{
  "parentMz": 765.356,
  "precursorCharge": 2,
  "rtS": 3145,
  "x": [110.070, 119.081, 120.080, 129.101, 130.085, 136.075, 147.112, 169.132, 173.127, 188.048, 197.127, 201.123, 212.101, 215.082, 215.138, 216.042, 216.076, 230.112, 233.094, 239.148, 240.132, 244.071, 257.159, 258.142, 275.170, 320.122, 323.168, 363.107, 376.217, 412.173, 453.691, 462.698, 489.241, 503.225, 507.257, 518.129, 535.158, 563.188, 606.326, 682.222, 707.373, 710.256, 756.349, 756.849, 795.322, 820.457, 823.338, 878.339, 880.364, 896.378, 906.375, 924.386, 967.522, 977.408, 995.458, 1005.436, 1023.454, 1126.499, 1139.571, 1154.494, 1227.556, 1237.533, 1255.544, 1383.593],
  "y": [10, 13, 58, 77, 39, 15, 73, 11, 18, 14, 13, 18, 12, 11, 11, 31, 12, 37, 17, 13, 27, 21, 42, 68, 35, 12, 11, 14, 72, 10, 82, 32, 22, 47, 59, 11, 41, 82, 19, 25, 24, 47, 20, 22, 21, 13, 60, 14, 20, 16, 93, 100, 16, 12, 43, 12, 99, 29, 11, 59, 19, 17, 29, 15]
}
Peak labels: -
Suggested sequence: unidentified

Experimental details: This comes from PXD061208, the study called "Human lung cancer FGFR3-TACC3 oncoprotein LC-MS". The specimen is from Homo sapiens. Digestion of the proteins employed trypsin. Fragment spectra were generated by HCD and measured on Orbitrap Exploris 480.